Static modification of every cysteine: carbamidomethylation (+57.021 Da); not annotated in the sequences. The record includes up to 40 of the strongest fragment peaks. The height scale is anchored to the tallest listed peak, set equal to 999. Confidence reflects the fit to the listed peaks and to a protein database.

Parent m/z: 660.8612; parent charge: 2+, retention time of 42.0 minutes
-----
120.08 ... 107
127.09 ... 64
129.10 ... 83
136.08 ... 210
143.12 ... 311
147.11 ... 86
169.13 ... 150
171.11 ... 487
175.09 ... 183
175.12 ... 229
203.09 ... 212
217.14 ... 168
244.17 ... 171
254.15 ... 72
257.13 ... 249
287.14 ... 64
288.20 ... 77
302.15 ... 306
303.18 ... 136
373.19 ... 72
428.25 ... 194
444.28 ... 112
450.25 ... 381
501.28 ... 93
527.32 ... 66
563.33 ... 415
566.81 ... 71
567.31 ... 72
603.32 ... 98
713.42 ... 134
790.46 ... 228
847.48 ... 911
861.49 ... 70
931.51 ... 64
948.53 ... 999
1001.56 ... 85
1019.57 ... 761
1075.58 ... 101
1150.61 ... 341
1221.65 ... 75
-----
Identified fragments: 175.12 -> y1, 303.18 -> y2, 450.25 -> y3, 563.33 -> y4, 790.46 -> y6, 847.48 -> y7, 948.53 -> y8, 1019.57 -> y9, 1150.61 -> y10, 1221.65 -> y11, 171.11 -> b2, 302.15 -> b3, 373.19 -> b4, 931.51 -> y8-NH3, 1001.56 -> y9-H2O, 501.28 -> y9-H2O++, 566.81 -> y10-H2O++, 143.12 -> a2, 175.09 -> int AM-CO, 203.09 -> int AM, 287.14 -> int TGQ, 120.08 -> imm. F, 567.31 -> y10-H2O++ M+1
Possible sequences: {"VAMATGQVLFQR": 0.99}
Mods: none
Chemical formula: C58H97N17O16S
Monoisotopic mass: 1319.7020 Da
Share of listed intensity explained: 76%
Bond coverage: 10 of 11
Residues whose order the peaks leave open: Q7-V8

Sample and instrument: This one is from Homo sapiens. Frag. method: HCD.